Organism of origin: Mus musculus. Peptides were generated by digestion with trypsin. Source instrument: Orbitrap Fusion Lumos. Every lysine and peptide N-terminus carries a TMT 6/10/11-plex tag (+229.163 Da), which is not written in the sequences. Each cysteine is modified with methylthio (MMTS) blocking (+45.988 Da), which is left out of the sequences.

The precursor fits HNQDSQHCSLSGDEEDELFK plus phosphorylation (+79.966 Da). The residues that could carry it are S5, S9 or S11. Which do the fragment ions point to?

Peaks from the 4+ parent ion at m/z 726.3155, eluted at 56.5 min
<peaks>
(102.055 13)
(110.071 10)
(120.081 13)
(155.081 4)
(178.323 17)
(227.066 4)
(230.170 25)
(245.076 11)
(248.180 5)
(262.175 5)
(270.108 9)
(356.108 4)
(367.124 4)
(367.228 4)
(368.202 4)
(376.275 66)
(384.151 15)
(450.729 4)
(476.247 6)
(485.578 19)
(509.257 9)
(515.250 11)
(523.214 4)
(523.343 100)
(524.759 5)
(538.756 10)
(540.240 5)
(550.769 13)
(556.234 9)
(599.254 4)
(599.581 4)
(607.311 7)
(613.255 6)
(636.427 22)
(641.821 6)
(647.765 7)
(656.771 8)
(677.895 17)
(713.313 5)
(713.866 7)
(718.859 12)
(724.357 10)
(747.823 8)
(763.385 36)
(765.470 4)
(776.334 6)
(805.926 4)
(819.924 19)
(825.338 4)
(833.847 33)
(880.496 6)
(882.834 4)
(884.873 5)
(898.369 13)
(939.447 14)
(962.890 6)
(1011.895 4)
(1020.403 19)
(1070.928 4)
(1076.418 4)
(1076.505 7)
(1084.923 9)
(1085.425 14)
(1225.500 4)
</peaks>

The modified site is S11, giving HNQDSQHCSLS(+79.97)GDEEDELFK. Fits S11, not S9: b9^2+ at 656.771 and b10^2+ at 713.313. It is S11, and not S5, that fits b7^2+ at 538.756, b9^2+ at 656.771 and b6 at 939.447.

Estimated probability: 85%
Runners-up: HNQDSQHCS(+79.97)LSGDEEDELFK, probability 15%
Interpreted peaks, assuming the first: {"imm(E)": 102.055, "imm(H)": 110.071, "imm(F)": 120.081, "int. DE-H2O": 227.066, "whole tag": 230.170, "int. DE": 245.076, "y2^2+": 262.175, "b1": 367.228, "y1": 376.275, "y2": 523.343, "b7^2+": 538.756, "b8^2+": 613.255, "y3": 636.427, "b9-H2O^2+": 647.765, "b9^2+": 656.771, "b10^2+": 713.313, "b4": 724.357, "b11-H3PO4^2+": 747.823, "y4": 765.470, "b12-H3PO4^2+": 776.334, "b13-H3PO4^2+": 833.847, "y5": 880.496, "b13^2+": 882.834, "b14-H3PO4^2+": 898.369, "b6": 939.447, "b15-H3PO4^2+": 962.890, "b16-H3PO4^2+": 1020.403, "b7": 1076.505, "b17-H3PO4^2+": 1084.923, "b17-H3PO4^2+ isotope": 1085.425, "b8": 1225.500}